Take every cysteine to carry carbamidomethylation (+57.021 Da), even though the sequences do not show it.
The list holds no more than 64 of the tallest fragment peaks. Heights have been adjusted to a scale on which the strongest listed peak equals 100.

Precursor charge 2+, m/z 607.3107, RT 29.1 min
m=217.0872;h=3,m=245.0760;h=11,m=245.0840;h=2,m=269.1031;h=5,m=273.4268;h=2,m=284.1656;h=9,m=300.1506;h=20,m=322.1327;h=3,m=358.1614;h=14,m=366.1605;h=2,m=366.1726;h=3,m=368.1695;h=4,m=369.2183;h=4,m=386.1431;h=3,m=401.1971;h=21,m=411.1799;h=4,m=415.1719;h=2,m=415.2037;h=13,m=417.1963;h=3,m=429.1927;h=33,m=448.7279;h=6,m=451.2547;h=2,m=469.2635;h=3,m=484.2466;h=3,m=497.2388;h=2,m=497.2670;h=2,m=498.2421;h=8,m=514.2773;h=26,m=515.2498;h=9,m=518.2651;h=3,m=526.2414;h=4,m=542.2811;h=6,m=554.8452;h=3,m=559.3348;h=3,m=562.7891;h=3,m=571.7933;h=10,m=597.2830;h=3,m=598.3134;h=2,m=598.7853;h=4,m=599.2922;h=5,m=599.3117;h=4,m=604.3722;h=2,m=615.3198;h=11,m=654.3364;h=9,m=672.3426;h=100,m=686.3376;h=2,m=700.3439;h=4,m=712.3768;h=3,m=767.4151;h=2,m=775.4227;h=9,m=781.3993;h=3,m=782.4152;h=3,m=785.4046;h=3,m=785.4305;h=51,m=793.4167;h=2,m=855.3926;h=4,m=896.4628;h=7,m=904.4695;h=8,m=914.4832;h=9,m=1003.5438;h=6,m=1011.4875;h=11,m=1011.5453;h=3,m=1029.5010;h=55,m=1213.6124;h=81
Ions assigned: internal-DE (245.0760) | internal-MH (269.1031) | y2 (284.1656) | b3 (300.1506) | internal-LDE (358.1614) | internal-VMH (368.1695) | a4 (401.1971) | b4-H2O (411.1799) | y3 (415.2037) | b4 (429.1927) | y8-H2O^2+ (448.7279) | y4 (514.2773) | y9^2+ (515.2498) | b5 (542.2811) | y10-H2O^2+ (562.7891) | y10^2+ (571.7933) | parent-H2O^2+ (598.3134) | b6 (599.3117) | y5 (615.3198) | y6-H2O (654.3364) | y6 (672.3426) | b7 (700.3439) | y7-H2O (767.4151) | b8-H2O (781.3993) | y7 (785.4305) | y8-H2O (896.4628) | y8 (914.4832) | y9-H2O (1011.4875) | y9 (1029.5010) | parent (1213.6124)
Peptide call: ALDELGTVMHK (near certain)
Formula: C52H88N14O17S
Calculated mass: 1212.6173 Da
Explained intensity: 82%
Bond coverage: 9 of 10
Observed mass: 1212.607 Da
Cleavage: one end was not made by the enzyme
Residues the ladder does not order: H10-K11

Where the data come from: Enzyme: trypsin.